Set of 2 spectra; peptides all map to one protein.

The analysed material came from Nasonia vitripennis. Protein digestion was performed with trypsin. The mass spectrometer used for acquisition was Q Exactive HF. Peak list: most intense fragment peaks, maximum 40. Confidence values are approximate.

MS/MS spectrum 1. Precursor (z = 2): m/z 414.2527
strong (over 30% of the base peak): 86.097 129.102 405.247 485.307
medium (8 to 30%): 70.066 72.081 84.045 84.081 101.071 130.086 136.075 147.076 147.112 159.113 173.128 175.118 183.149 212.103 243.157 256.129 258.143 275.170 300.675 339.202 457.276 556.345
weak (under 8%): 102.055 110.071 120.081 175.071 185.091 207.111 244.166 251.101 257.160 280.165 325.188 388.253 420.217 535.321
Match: QTLPIQK (0.99)
Fragment assignments: 86.097 imm(L/I) | 485.307 y4 | 129.102 y1-18 | 405.247 precursor-18^2 | 147.112 y1 | 84.081 imm(K-17) | 70.066 imm(P) | 101.071 a1 | 243.157 y4^2 | 275.170 y2 | 130.086 y1-17 | 258.143 y2-17 | 212.103 b2-18 | 84.045 imm(Q-17) | 339.202 int PIQ | 325.188 b3-18 | 535.321 b5-18 | 257.160 y2-18 | 388.253 y3

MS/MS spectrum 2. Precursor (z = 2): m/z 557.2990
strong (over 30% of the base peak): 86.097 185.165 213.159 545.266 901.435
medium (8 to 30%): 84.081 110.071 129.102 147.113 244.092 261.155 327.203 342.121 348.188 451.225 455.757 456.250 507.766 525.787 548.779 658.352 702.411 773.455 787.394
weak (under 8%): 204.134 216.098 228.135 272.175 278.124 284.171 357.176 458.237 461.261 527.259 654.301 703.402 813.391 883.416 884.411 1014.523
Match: VINEISSSHK (0.99)
Fragment assignments: 185.165 a2 | 901.435 y8 | 86.097 imm(L/I) | 213.159 b2 | 545.266 y5 | 658.352 y6 | 110.071 imm(H) | 787.394 y7 | 129.102 y1-18 | 456.250 b4 | 244.092 int NE | 147.113 y1 | 451.225 y8^2 | 327.203 b3 | 507.766 y9^2 | 84.081 imm(K-17) | 548.779 precursor-17^2 | 357.176 int INE | 458.237 y4 | 884.411 y8-17 | 284.171 y2 | 883.416 y8-18 | 216.098 int NE-28 | 228.135 int IN | 1014.523 y9 | 813.391 b8-17 | 527.259 y5-18

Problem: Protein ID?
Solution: Xaa-Pro aminopeptidase ApepP (100115136, A0A7M7G1Z4).

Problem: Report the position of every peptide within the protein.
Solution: VINEISSSHK (270-279), QTLPIQK (611-617).

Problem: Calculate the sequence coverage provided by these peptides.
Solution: Residues covered: 17; residues in the protein: 617; coverage: 3%.